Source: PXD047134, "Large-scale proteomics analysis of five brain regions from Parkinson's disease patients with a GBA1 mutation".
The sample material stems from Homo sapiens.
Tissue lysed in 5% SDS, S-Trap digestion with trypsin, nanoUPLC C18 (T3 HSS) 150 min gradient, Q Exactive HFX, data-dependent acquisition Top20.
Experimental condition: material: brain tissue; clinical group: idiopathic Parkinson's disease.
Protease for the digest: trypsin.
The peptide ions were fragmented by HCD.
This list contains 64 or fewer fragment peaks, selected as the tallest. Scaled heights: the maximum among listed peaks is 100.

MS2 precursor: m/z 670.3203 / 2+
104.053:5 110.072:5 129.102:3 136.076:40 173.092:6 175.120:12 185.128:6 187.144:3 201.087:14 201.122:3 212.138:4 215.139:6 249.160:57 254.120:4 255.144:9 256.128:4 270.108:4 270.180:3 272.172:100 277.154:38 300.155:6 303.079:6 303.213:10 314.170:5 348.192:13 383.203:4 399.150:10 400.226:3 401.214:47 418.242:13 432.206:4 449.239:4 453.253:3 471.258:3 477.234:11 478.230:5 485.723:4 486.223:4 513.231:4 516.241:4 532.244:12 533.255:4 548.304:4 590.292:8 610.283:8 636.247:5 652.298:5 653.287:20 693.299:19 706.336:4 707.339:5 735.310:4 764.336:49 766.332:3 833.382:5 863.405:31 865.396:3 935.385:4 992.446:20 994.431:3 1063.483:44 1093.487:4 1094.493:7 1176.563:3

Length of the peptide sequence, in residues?
The peptide is 12 residues long.

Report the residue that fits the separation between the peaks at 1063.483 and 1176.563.
Peak-to-peak difference 113.080; matches leucine or isoleucine (L/I), residue mass 113.084.

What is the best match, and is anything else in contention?
YLAEVACGDDRK
Match probability: 99%
Alternatives: none

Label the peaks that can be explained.
129.102: y1-18, 136.076: immonium Y, 173.092: internal AE-28, 185.128: internal LA, 201.087: internal AE, 249.160: a2, 277.154: b2, 300.155: internal AEV, 303.213: y2, 314.170: internal LAE, 348.192: b3, 400.226: y3-18, 401.214: y3-17, 418.242: y3, 432.206: y8^2, 449.239: a4, 477.234: b4, 516.241: y4-17, 532.244: y10^2, 590.292: y5, 693.299: y6, 764.336: y7, 863.405: y8, 992.446: y9, 1063.483: y10, 1176.563: y11

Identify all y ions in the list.
y2, y3, y5, y6, y7, y8, y9, y10 and y11.

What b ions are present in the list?
b2, b3 and b4.

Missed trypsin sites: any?
It contains 1, located after R11.

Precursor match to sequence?
Calc. m/z 670.3192, error +1.7 ppm.